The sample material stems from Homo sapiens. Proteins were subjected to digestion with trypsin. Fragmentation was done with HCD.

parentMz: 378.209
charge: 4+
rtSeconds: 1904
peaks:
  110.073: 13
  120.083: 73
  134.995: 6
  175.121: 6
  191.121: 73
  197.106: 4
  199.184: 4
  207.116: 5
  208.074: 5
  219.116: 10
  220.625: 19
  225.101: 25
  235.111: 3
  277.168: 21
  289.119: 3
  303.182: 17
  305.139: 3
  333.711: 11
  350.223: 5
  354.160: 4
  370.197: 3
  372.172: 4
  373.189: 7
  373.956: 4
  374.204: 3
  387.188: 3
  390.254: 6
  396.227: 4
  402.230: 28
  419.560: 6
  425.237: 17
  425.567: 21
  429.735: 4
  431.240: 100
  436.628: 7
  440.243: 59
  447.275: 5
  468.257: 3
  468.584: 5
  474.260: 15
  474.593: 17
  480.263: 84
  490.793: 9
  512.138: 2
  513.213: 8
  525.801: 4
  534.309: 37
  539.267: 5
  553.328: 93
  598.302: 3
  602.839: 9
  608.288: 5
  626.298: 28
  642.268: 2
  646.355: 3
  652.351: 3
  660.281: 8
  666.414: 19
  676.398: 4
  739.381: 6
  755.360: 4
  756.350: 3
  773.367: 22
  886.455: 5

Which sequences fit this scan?
AFSHSSNLVVHRR (90%); or AFSHRGSLTLHQR (5%)
More than one sequence is compatible with the scan.

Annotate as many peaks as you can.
{"y11^3": 431.240, "y12^3": 480.263, "imm(F)": 120.083, "a2": 191.121, "y9^2": 534.309, "y10^3": 402.230, "int SH": 225.101, "y5": 666.414, "imm(H)": 110.073, "y5^2": 333.711, "b2": 219.116, "y10^2": 602.839, "y8^2": 490.793, "y1": 175.121, "y6^2": 390.254, "int FS-CO": 207.116, "y7^2": 447.275, "precursor-NH3^4": 373.956, "int SH-CO": 197.106, "y9-NH3^2": 525.801, "y11^2": 646.355, "precursor-NH3^4 M+1": 374.204, "int FS": 235.111}

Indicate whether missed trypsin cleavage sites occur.
1, after R12.

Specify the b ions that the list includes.
b2.